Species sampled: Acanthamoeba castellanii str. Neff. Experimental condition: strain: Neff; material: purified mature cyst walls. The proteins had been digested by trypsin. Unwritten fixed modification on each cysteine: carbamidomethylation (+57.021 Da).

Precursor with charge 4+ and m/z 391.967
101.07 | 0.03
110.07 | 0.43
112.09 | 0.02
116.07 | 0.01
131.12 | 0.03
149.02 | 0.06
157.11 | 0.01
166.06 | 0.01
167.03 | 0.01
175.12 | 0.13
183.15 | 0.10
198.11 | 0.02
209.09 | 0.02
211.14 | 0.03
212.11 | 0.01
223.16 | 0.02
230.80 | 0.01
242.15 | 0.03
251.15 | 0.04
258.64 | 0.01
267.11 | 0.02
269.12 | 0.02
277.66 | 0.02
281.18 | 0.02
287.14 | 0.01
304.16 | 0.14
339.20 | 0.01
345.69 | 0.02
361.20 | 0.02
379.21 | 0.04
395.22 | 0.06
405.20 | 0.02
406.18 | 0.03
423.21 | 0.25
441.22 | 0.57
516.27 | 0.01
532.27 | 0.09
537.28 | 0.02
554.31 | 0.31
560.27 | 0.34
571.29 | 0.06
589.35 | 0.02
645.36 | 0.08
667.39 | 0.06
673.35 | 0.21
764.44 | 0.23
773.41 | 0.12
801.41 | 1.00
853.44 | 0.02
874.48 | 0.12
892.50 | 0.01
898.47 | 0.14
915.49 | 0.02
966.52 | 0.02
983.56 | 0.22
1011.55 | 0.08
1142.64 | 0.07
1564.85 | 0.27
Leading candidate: HERHIQPIIHER
P(correct): 99%
Calculated mass: 1563.8382 Da | Share of listed intensity explained: 91% | Bonds covered: 10 of 11 | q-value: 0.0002 | Measured neutral mass: 1563.839 Da
Fragment matches:
* 101.07 = immonium Q
* 110.07 = immonium H
* 112.09 = immonium R-NH3
* 157.11 = y1-H2O
* 175.12 = y1
* 183.15 = int PI-CO
* 211.14 = int PI
* 212.11 = b3^2
* 223.16 = int HI-CO
* 242.15 = int IQ
* 251.15 = int HI
* 267.11 = b2
* 277.66 = y4^2
* 287.14 = y2-NH3
* 304.16 = y2
* 339.20 = int IQP
* 379.21 = int HIQ
* 395.22 = a3
* 405.20 = b3-H2O
* 406.18 = b3-NH3
* 423.21 = b3
* 441.22 = y3
* 532.27 = a4
* 537.28 = y4-NH3
* 554.31 = y4
* 560.27 = b4
* 645.36 = a5
* 667.39 = y5
* 673.35 = b5
* 764.44 = y6
* 773.41 = a6
* 801.41 = b6
* 892.50 = y7
* 898.47 = b7
* 983.56 = a8
* 1011.55 = b8
* 1142.64 = y9
* 1564.85 = precursor